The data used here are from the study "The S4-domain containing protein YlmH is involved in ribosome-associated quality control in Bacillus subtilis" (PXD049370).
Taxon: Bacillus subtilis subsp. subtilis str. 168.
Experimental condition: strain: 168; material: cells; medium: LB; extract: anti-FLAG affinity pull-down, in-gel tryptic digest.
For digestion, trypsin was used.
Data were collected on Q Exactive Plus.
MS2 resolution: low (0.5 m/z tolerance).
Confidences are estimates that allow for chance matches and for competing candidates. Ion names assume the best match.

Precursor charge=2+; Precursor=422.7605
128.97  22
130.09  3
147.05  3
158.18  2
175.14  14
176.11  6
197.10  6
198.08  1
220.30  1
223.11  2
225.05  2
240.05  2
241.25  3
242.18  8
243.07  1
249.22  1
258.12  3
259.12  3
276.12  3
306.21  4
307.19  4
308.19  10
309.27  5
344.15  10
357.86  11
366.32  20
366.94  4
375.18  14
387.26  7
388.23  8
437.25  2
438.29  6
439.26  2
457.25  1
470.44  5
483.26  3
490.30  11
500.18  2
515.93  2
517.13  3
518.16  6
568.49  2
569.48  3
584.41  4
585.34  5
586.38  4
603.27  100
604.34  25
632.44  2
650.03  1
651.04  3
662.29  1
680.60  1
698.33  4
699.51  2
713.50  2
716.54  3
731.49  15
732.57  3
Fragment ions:
* 147.05 = y1 +K
* 276.12 = y2 +E
* 375.18 = y3 +V
* 490.30 = y4 +D
* 603.27 = y5 +L
* 731.49 = y6 +K
* 366.32 = y6 2+
* 242.18 = b2 +IK
* 470.44 = b4 +LD
* 569.48 = b5 +V
* 698.33 = b6 +E
* 128.97 = y1-H2O
* 258.12 = y2-H2O
* 259.12 = y2-NH3
* 585.34 = y5-H2O
* 604.34 = y5 iso1
* 699.51 = b6 iso1
* 732.57 = y6 iso1
Best candidate: IKLDVEK
Match confidence: 99%
Elemental formula: C38H69N9O12
Monoisotopic mass: 843.5066 Da
Mass error: -0.1 ppm
Share of listed intensity explained: 61%
Bonds covered: 6 of 6
Order not fixed by the main ion series: none